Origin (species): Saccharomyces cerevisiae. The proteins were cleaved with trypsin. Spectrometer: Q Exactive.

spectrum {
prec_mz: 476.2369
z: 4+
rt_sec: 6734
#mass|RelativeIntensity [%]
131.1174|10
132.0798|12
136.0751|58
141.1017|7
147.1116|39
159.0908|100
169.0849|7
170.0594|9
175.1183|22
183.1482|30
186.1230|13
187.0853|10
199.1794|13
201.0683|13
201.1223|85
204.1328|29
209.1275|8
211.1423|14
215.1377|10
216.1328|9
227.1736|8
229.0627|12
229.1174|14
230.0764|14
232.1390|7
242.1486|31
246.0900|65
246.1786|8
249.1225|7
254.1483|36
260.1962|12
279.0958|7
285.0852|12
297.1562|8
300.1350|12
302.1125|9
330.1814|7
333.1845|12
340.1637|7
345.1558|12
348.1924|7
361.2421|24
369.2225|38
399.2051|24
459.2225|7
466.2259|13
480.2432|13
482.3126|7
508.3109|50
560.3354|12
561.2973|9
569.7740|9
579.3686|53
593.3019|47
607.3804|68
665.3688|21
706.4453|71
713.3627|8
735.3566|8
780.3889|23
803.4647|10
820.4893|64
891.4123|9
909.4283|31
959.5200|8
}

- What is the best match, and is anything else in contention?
  1. SKYSIWDIEDGKFEGK | very high

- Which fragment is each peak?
  159.0908,Imm-W
136.0751,Imm-Y
147.1116,y1
909.4283,y8
204.1328,y2
780.3889,y7
665.3688,y6
186.1230,y2-18
480.2432,y4
466.2259,b4
333.1845,y6^2
216.1328,b2
891.4123,y8-18
561.2973,b5-18

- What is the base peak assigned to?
  m/z 159.0908 is due to Imm-W, that is, the immonium ion of tryptophan.

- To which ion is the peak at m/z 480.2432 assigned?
  The ion observed at m/z 480.2432 is y4. It represents the last 4 residues (FEGK), charge 1+.

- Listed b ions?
  b2 and b4.